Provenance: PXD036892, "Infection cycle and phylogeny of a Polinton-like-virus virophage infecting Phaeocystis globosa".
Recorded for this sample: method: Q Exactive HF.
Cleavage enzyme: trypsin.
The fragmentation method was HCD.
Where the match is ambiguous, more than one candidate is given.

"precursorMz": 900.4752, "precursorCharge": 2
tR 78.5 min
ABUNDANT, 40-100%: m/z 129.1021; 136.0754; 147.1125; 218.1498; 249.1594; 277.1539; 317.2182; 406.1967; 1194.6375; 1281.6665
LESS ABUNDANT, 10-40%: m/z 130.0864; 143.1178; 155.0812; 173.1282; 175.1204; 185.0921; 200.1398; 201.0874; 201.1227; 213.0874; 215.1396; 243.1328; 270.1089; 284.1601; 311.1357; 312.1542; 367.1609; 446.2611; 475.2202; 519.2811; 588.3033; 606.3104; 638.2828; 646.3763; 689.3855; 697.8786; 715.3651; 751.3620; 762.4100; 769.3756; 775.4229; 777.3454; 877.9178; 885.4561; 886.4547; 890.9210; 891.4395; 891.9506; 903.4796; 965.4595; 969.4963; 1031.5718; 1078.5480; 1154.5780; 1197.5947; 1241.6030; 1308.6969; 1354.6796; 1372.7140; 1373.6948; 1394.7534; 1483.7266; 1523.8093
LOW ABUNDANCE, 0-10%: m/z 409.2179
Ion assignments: y1 147.1125 | y2 218.1498 | y3 317.2182 | y4 446.2611 | y6 646.3763 | y7 775.4229 | y8 903.4796 | y9 1031.5718 | y10 1194.6375 | y11 1281.6665 | y12 1394.7534 | y12++ 697.8786 | b2 277.1539 | b3 406.1967 | b4 519.2811 | b5 606.3104 | b6 769.3756 | b9 1154.5780 | b10 1241.6030 | b11 1354.6796 | b12 1483.7266 | y1-H2O 129.1021 | y1-NH3 130.0864 | y2-H2O 200.1398 | y2-NH3 201.1227 | y8-NH3 886.4547 | b5-H2O 588.3033 | b6-H2O 751.3620 | a2 249.1594 | internal LE-CO 215.1396 | internal LE 243.1328 | Y immonium 136.0754
Best match: YLELSYKQESIEVAK 99%
Modifications: none
Calculated mass: 1798.9353 Da
Error: +0.3 ppm
Matched intensity: 72%
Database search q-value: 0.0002
Stretches of unproven order: Y1-L2